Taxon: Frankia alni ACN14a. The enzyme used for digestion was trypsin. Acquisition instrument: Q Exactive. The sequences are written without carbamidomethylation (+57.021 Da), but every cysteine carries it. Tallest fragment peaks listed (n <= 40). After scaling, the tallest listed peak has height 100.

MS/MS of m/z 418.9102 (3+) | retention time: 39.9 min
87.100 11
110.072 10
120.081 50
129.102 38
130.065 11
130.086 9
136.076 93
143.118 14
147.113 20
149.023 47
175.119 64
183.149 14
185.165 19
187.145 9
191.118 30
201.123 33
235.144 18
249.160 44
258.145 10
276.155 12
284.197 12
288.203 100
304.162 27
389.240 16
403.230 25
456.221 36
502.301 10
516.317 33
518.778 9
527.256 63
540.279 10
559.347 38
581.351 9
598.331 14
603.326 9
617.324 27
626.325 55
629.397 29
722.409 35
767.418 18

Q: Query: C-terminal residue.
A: Arginine (R)

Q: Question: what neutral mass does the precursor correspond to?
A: 1253.709 Da, where the mass equals 3 times (m/z − 1.00728).

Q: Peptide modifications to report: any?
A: Negative.

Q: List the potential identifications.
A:
* SRPDAVILDIR (confident)

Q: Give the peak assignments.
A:
ion	m/z
y1+	175.119
AVI internal	284.197
y2+	288.203
y3+	403.230
b4+	456.221
y4+	516.317
b5+	527.256
a6+	598.331
b6+	626.325
y5+	629.397

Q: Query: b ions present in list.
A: b4, b5 and b6.

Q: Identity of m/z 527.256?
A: Identity of m/z 527.256: b5+ - the first 5 residues (SRPDA), charge 1+.

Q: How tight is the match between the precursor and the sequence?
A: The calculated m/z comes out at 418.9103, for an error of -0.3 ppm.